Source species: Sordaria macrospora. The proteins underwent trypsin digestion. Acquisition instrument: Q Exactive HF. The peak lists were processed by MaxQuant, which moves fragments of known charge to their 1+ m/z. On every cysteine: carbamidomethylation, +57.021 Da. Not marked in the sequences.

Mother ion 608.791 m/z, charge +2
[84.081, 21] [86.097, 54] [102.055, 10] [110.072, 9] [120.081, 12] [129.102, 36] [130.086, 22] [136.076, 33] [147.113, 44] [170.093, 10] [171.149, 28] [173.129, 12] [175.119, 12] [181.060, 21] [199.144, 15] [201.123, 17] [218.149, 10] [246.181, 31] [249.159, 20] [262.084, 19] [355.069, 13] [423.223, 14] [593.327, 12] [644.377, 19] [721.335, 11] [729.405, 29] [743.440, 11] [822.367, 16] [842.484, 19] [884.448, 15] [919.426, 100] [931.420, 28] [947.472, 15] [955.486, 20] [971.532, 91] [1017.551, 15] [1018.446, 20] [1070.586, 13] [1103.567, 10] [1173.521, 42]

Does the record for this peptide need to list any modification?
Yes. Reportable: oxidation on M2.

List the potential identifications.
NM[+15.9949]AYQGIFEK (0.90)

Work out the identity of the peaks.
84.081 imm K-NH3 | 86.097 imm L/I | 102.055 imm E | 120.081 imm F | 129.102 y1-H2O | 130.086 y1-NH3 | 136.076 imm Y | 147.113 y1 | 262.084 b2 | 423.223 y3 | 593.327 y5 | 884.448 y7 | 955.486 y8

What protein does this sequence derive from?
leucine--tRNA ligase (SMACR_08166, A0A8S8ZKG9), residues 375 to 384.

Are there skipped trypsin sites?
None were missed.

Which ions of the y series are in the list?
y1, y3, y5, y7 and y8.

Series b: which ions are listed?
b2.